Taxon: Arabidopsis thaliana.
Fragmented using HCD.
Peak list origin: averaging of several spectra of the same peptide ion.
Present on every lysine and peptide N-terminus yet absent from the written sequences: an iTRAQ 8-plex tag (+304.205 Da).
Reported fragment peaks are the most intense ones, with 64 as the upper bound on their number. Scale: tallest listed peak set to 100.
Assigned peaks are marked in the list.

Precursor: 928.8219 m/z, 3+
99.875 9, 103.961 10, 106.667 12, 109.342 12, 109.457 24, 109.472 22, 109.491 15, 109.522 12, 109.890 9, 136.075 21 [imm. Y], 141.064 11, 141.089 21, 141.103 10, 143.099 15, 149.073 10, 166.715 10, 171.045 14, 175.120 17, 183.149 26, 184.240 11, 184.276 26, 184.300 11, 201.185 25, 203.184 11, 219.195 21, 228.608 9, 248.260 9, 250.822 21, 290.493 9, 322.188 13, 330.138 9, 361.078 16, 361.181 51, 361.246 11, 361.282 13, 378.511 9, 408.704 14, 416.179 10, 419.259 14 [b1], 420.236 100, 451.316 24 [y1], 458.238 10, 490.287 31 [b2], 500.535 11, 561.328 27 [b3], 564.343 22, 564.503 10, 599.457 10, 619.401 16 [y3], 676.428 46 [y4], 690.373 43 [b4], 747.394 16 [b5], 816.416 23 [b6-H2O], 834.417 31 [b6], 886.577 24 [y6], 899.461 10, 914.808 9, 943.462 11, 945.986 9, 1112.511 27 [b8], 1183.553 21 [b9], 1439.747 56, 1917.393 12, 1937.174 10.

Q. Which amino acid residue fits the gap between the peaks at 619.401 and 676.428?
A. The peaks are 57.027 apart, matching glycine (G) with residue mass 57.021.

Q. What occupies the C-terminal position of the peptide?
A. K, lysine.

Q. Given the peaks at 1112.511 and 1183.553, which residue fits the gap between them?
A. gap=71.042; residue=alanine (A); residue mass=71.037

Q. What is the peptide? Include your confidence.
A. NAAEGSYDAVIVDSSDPIGPAK (99%)

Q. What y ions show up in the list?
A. y1, y3, y4 and y6.